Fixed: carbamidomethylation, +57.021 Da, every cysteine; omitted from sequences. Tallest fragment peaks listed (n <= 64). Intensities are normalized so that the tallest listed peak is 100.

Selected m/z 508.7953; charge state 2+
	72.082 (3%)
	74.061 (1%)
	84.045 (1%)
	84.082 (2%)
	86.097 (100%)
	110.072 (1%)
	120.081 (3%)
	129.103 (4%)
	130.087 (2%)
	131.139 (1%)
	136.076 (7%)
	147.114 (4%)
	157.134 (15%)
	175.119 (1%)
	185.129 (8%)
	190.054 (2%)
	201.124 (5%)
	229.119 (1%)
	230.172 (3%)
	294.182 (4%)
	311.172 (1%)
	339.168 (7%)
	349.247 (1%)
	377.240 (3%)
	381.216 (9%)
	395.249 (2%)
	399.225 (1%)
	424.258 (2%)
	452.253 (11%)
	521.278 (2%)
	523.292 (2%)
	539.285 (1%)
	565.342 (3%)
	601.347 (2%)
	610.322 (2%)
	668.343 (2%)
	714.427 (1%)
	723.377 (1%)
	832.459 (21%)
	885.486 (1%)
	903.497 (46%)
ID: IAD[Dehydrated]LGLASFK, 85%
Mods: dehydration on D3
Formula: C48H77N11O13
Theoretical neutral mass: 1015.5702 Da
Precursor mass error: +5.7 ppm
Share of listed intensity explained: 84%
Backbone bonds with an ion: 7 of 9
From protein: Receptor-interacting serine/threonine-protein kinase 1 (RIPK1, Q13546)
Protein positions: 154-163
Peak assignments:
- 84.082: imm K-NH3
- 86.097: imm L/I
- 120.081: imm F
- 129.103: y1-H2O
- 130.087: y1-NH3
- 147.114: y1
- 157.134: a2
- 185.129: b2
- 294.182: y2
- 339.168: int AD[Dehydrated]LG
- 381.216: y3
- 424.258: a5
- 452.253: b5
- 565.342: b6
- 832.459: y8
- 885.486: y9-H2O
- 903.497: y9

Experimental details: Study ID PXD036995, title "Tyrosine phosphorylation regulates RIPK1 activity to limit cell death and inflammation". The biological material was derived from Homo sapiens. Conditions of this sample: strain: HEK293T; material: cells; genotype: overexpression of Flag-tagged human RIPK1; treatment: anti-Flag pull-down of Flag-RIPK1; extract: anti-Flag immunoprecipitate, in-gel tryptic digest. Protease: trypsin. Instrument: Orbitrap Fusion, HCD.